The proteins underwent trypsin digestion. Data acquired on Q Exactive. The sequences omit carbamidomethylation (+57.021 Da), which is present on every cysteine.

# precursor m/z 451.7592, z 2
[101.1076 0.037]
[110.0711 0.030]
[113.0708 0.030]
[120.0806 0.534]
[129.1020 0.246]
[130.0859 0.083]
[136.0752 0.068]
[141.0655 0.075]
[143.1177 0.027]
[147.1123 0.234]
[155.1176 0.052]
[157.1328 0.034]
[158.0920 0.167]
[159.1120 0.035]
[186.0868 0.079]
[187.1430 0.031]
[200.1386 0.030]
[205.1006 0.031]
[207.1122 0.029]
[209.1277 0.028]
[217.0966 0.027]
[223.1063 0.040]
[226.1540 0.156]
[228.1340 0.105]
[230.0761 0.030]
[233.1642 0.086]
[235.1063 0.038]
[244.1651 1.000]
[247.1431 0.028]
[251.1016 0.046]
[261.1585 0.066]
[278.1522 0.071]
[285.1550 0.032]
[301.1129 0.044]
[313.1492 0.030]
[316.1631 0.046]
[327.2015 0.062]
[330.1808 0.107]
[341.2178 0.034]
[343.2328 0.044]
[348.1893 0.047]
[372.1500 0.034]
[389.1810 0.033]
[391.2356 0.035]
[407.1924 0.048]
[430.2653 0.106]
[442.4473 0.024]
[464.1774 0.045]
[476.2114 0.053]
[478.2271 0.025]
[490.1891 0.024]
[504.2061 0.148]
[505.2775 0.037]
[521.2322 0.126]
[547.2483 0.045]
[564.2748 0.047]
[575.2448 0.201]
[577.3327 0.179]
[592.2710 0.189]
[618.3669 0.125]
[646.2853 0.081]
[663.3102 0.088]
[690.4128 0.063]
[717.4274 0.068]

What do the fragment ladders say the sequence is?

Precursor (2+) at m/z 451.7592: neutral mass 901.504 Da.

y ions, from the C-terminus, starting at water plus a proton (19.018):
y1 147.1123: +128.0945 = K
y2 278.1522: +131.0399 = M
y3 391.2356: +113.0834 = L/I
y4 505.2775: +114.0419 = N
y5 618.3669: +113.0894 = L/I
y6 717.4274: +99.0605 = V
MH+ - last y ion: 185.08 = possibly A + N, or G + Q

Beginning at a proton (1.007), read the b ions from the N-terminus:
b2 186.0868: +185.0795 = possibly A + N, or G + Q
b3 285.1550: +99.0682 = V

Together the steps give [185.0795 Da]VLNLMK, with each open stretch written as its mass. Leu and Ile weigh the same, so both are written L.

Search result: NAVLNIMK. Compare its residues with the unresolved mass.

185.0795 Da is NA, whose residues add up to 185.080.
Whole peptide: calculated 901.506 Da, measured 901.504.

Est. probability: 0.99
Fragment matches: 147.1123 = y1, 278.1522 = y2, 391.2356 = y3, 505.2775 = y4, 618.3669 = y5, 717.4274 = y6, 186.0868 = b2, 285.1550 = b3, 129.1020 = y1-H2O, 130.0859 = y1-NH3, 158.0920 = a2, 101.1076 = immonium K
Probably mixed in: KYDNAALFSVPK [z=3] - 244.1651 = y2, 343.2328 = y3, 407.1924 = b3, 430.2653 = y4, 521.2322 = b4, 577.3327 = y5, 592.2710 = b5, 663.3102 = b6, 690.4128 = y6